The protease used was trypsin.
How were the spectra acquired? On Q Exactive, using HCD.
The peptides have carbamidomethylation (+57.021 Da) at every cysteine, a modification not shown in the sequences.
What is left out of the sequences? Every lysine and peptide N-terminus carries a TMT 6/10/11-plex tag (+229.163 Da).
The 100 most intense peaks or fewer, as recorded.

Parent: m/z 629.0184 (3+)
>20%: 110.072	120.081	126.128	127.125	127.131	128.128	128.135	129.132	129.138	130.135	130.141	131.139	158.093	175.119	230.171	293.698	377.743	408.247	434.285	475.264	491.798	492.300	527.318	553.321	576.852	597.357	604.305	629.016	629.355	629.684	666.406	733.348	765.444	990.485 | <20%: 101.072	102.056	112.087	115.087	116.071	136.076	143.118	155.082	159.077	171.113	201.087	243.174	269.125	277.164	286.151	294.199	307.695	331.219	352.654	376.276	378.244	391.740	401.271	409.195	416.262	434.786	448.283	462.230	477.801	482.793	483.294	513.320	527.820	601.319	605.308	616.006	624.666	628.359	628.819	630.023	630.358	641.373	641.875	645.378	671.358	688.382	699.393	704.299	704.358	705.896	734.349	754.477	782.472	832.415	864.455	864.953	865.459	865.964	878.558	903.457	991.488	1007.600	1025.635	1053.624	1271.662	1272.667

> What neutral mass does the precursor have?
1884.033 Da, calculated as (m/z − 1.00728) × 3.

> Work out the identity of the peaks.
101.072 imm Q, 102.056 imm E, 112.087 imm R-NH3, 126.128 reporter ion, 127.125 reporter ion, 127.131 reporter ion, 128.128 reporter ion, 128.135 reporter ion, 129.132 reporter ion, 129.138 reporter ion, 130.135 reporter ion, 130.141 reporter ion, 131.139 reporter ion, 143.118 internal AV-CO, 158.093 y1-NH3, 159.077 internal SA, 171.113 internal AV, 175.119 y1, 230.171 tag ion, 243.174 b2^2+, 286.151 y2-NH3, 307.695 b3^2+, 391.740 b5^2+, 448.283 b6^2+, 475.264 y4, 482.793 b7-H2O^2+, 483.294 b7-H2O^2+ 13C, 491.798 b7^2+, 492.300 b7^2+ 13C, 527.318 b8^2+, 527.820 b8^2+ 13C, 576.852 b9^2+, 597.357 b3-NH3, 604.305 y5, 605.308 y5 13C, 629.016 precursor^3+, 629.355 precursor^3+ 13C, 629.684 precursor^3+ 13C2, 630.023 precursor^3+ 13C3, 641.373 b10^2+, 641.875 b10^2+ 13C, 705.896 b11^2+, 733.348 y6, 734.349 y6 13C, 754.477 a5, 765.444 b5-NH3, 782.472 b5, 832.415 y7, 903.457 y8, 990.485 y9, 991.488 y9 13C, 1025.635 a8, 1053.624 b8, 1271.662 y12, 1272.667 y12 13C

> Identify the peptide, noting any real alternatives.
VREPAISAVEQ[Deamidated]TAQR (98%)

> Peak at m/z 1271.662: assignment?
The ion observed at m/z 1271.662 is y12. It represents the last 12 residues (PAISAVEQTAQR), charge 1+.

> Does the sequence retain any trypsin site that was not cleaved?
The enzyme failed to cut after R2, giving a count of 1.

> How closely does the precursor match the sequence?
A theoretical m/z of 629.0162 puts the error at +3.5 ppm.